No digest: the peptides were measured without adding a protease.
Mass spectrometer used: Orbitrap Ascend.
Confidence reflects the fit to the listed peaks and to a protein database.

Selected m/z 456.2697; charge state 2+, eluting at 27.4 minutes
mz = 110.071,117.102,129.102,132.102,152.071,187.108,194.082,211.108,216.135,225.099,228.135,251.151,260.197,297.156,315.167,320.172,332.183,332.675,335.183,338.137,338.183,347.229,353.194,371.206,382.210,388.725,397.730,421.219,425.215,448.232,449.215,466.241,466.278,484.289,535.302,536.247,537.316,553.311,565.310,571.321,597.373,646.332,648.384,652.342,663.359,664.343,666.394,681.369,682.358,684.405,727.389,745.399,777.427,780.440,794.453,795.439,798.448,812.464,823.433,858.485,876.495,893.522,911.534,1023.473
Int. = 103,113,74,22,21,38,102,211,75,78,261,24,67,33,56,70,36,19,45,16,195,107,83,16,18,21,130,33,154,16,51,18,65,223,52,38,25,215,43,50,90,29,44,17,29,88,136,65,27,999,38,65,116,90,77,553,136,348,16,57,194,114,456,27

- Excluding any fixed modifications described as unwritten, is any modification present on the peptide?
  Modifications to report: none.

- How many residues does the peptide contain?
  8 residues long.

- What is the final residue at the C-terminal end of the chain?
  L/I, leucine or isoleucine.

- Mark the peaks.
  imm(H) 110.071, y(1)+ 132.102, b(2)-NH3+ 211.108, int(SK) 216.135, int(HS) 225.099, b(2)+ 228.135, int(LH) 251.151, y(2)+ 260.197, b(3)-H2O+ 297.156, b(3)+ 315.167, int(SLH-H2O) 320.172, int(HSK-H2O) 335.183, int(SLH) 338.183, y(3)+ 347.229, int(HSK) 353.194, b(7)-NH3++ 382.210, y(7)-H2O++ 397.730, int(SLHS) 425.215, int(QSLH) 466.241, y(4)-H2O+ 466.278, y(4)+ 484.289, a(5)+ 537.316, b(5)+ 565.310, y(5)+ 597.373, b(6)+ 652.342, y(6)-H2O+ 666.394, y(6)+ 684.405, b(7)+ 780.440, y(7)-H2O+ 794.453, y(7)-NH3+ 795.439, y(7)+ 812.464, parent+ 911.534

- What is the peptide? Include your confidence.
  VQSLHSKL
Posterior probability: 0.99

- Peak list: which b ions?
  b2, b3, b5, b6 and b7.

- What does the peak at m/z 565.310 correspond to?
  m/z 565.310 is due to b(5)+, that is, the first 5 residues (VQSLH), charge 1+.

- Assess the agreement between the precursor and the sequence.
  Using the theoretical m/z of 456.2691, one obtains an error of +1.3 ppm.

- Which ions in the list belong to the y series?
  y1, y2, y3, y4, y5, y6 and y7.